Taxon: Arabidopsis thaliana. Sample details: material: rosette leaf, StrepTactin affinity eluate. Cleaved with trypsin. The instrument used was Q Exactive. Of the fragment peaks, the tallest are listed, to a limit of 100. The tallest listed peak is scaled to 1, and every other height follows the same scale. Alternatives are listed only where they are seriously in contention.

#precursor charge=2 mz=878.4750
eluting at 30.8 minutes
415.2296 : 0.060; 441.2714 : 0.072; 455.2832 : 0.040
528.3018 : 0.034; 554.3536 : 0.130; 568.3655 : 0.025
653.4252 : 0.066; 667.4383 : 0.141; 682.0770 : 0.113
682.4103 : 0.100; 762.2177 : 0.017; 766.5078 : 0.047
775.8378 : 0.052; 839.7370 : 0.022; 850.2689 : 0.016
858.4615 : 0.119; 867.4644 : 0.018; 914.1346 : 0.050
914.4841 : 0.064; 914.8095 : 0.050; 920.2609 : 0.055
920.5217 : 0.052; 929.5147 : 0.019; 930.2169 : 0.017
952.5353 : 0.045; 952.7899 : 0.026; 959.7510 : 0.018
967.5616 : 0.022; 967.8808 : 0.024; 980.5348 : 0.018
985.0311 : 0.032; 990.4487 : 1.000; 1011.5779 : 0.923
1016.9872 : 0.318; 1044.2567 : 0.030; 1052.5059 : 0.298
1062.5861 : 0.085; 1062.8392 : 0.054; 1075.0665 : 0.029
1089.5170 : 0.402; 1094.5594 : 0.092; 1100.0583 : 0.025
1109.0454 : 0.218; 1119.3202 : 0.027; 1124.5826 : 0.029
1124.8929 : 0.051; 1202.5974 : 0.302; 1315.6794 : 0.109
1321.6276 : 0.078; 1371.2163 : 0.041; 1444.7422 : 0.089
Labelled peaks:
990.4487	y9
1089.5170	y10
1202.5974	y11
1315.6794	y12
1444.7422	y13
441.2714	b4
554.3536	b5
667.4383	b6
766.5078	b7
455.2832	internal VELI
Candidate sequences:
1) IVVELIVPVACEQGMR 90%
PTMs: none | Intensity explained: 40% | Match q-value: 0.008 | Precursor neutral mass: 1754.935 Da | Residues whose order the peaks leave open: I1-V3, P8-R16